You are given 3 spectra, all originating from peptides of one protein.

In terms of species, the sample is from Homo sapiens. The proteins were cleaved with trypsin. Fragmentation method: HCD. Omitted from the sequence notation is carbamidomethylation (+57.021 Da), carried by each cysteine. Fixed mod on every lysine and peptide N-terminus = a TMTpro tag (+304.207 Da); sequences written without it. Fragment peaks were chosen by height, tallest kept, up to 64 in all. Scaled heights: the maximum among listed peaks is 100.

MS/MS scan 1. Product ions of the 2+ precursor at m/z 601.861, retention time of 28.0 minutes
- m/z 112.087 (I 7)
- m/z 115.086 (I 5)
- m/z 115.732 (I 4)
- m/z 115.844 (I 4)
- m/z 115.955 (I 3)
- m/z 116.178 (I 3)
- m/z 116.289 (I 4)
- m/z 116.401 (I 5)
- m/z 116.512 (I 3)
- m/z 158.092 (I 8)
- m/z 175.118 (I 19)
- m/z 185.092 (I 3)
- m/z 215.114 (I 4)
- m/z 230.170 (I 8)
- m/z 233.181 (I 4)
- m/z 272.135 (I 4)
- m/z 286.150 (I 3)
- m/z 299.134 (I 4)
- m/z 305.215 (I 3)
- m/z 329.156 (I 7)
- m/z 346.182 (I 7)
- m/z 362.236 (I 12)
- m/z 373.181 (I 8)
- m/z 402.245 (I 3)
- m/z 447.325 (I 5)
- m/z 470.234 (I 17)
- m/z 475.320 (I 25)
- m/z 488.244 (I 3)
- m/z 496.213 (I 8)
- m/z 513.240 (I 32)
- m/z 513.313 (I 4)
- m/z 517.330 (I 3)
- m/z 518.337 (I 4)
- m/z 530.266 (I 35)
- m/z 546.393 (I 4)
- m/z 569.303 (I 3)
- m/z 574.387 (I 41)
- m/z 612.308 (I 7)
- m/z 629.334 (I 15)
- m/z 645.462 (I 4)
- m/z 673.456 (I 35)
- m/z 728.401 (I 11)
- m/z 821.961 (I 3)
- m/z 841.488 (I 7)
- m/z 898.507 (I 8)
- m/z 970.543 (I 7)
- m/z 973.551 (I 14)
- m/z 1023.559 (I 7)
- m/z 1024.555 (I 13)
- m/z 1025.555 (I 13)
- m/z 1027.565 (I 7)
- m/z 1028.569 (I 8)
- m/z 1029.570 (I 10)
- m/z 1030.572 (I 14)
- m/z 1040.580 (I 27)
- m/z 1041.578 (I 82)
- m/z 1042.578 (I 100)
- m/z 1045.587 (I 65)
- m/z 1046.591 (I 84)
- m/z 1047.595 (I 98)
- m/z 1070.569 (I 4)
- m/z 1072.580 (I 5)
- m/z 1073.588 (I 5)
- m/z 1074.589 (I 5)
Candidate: GLVVPSGGGR (confident)
Fragment assignments: 175.118 y(1), 346.182 y(4), 530.266 y(6), 629.334 y(7), 728.401 y(8), 841.488 y(9), 362.236 b(1), 475.320 b(2), 574.387 b(3), 673.456 b(4), 158.092 y(1)-17, 215.114 y(2)-17, 272.135 y(3)-17, 329.156 y(4)-17, 513.240 y(6)-17, 612.308 y(7)-17, 447.325 a(2), 546.393 a(3), 645.462 a(4), 299.134 PSGG internal, 112.087 imm R-17, 305.215 intact tag

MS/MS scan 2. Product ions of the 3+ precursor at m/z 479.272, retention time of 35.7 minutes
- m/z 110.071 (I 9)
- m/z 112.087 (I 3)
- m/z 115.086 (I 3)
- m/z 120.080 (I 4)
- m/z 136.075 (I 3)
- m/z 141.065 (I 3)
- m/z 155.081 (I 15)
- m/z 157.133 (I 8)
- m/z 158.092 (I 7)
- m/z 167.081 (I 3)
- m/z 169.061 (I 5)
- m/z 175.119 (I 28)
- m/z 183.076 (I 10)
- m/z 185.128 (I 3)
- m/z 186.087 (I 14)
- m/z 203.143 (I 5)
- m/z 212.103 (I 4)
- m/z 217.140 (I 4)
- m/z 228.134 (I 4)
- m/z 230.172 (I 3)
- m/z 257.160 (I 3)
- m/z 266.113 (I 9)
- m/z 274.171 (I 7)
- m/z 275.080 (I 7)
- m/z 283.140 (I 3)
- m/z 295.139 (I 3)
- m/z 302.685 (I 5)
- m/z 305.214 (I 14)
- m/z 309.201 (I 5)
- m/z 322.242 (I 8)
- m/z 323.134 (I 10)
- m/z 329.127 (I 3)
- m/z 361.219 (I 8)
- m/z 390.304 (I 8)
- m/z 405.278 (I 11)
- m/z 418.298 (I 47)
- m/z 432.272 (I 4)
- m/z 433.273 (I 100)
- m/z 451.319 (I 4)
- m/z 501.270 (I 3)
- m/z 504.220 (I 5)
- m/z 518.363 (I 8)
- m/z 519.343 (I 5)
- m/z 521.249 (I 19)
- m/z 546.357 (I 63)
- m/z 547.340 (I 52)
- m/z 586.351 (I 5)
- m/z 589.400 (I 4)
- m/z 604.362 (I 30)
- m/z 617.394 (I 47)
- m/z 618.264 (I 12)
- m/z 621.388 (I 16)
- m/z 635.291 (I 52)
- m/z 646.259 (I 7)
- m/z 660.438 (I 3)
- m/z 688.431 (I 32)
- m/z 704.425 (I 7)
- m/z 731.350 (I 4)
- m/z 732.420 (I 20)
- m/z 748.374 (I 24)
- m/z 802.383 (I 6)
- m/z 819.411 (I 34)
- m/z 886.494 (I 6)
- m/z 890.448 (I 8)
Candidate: QLAALNCSVR (confident)
Fragment assignments: 175.119 y(1), 361.219 y(3), 521.249 y(4), 635.291 y(5), 748.374 y(6), 819.411 y(7), 890.448 y(8), 433.273 b(1), 546.357 b(2), 617.394 b(3), 688.431 b(4), 158.092 y(1)-17, 257.160 y(2)-17, 504.220 y(4)-17, 618.264 y(5)-17, 731.350 y(6)-17, 802.383 y(7)-17, 405.278 a(1), 518.363 a(2), 589.400 a(3), 660.438 a(4), 157.133 LA-28 internal, 185.128 LA internal, 228.134 LN internal, 275.080 NC internal, 112.087 imm R-17, 305.214 intact tag

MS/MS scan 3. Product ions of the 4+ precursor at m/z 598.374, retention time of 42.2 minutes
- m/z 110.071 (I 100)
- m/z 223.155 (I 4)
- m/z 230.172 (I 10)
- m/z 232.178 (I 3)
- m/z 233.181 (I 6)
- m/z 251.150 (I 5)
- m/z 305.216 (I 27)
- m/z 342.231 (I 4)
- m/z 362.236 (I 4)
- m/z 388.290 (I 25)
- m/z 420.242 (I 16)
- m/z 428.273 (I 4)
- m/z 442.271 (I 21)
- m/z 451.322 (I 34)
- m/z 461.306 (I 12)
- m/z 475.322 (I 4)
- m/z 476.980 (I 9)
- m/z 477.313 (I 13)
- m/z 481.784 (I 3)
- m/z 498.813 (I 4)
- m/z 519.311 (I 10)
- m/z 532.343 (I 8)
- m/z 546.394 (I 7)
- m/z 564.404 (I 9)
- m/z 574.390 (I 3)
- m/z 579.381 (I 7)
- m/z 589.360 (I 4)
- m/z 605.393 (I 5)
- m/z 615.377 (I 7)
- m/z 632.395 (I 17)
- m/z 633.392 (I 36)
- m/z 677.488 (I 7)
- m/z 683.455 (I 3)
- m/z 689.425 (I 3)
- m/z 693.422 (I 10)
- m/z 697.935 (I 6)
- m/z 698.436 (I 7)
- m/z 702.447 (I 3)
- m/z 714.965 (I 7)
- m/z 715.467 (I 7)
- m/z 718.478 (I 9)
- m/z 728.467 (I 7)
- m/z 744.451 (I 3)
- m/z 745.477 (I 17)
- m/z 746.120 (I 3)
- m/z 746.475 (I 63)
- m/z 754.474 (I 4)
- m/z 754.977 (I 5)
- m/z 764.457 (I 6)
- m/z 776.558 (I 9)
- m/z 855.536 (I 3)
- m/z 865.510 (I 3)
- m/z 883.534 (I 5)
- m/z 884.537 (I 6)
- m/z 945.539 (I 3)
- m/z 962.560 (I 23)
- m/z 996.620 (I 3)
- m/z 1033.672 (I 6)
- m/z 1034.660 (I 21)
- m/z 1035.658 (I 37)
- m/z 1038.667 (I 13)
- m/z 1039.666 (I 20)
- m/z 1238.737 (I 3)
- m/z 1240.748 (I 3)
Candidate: GIGTLHLKPTANQK (confident)
Fragment assignments: 451.322 y(1), 579.381 y(2), 693.422 y(3), 764.457 y(4), 865.510 y(5), 962.560 y(6), 481.784 y(6)^2, 697.935 y(7)^2, 754.474 y(8)^2, 362.236 b(1), 475.322 b(2), 532.343 b(3), 633.392 b(4), 746.475 b(5), 883.534 b(6), 442.271 b(6)^2, 996.620 b(7), 498.813 b(7)^2, 714.965 b(8)^2, 476.980 b(8)^3, 945.539 y(6)-17, 689.425 y(7)-17^2, 745.477 y(8)-18^2, 615.377 b(4)-18, 728.467 b(5)-18, 754.977 b(9)-17^2, 605.393 a(4), 718.478 a(5), 855.536 a(6), 223.155 LH-28 internal, 251.150 LH internal, 546.394 LK internal, 683.455 HLK internal, 702.447 KPTA internal, 110.071 imm H, 305.216 intact tag, 477.313 b(8)^3+i, 698.436 y(7)^2+i, 715.467 b(8)^2+i

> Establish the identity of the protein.
Nuclear pore complex protein Nup50 (NUP50, Q9UKX7).

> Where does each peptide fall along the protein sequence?
GLVVPSGGGR (63-72), QLAALNCSVR (159-168), GIGTLHLKPTANQK (377-390).

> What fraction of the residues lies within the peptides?
The coverage comes to 34 of 468 residues, or 7%.